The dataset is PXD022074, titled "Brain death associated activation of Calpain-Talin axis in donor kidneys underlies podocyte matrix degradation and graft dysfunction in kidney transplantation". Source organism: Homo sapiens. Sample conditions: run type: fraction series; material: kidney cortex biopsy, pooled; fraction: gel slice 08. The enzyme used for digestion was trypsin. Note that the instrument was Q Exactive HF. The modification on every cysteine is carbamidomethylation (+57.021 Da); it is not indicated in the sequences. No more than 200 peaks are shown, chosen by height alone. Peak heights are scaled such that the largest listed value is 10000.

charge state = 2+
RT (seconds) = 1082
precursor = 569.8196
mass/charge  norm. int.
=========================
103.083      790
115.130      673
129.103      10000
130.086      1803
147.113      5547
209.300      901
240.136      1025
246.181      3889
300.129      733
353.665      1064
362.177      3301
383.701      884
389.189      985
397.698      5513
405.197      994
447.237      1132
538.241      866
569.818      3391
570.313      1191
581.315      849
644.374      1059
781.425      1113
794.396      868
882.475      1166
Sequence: KQTHNNAVVK [99%]
Mods: none | Calculated mass: 1137.6255 Da | Mass error: -0.7 ppm | Share of listed intensity explained: 86% | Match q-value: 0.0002 | Source protein: Hexokinase-1 (HK1, P19367) | Protein's organism: Homo sapiens | Precursor neutral mass: 1137.625 Da | Order not shown by the fragments: K1-Q2
Annotated peaks: 147.113 = y1 | 246.181 = y2 | 644.374 = y6 | 781.425 = y7 | 882.475 = y8 | 362.177 = b6(2+) | 794.396 = b7 | 397.698 = b7(2+) | 447.237 = b8(2+) | 129.103 = y1-H2O | 130.086 = y1-NH3 | 240.136 = b2-NH3 | 353.665 = b6-NH3(2+) | 389.189 = b7-NH3(2+) | 569.818 = prec(2+) | 300.129 = int NNA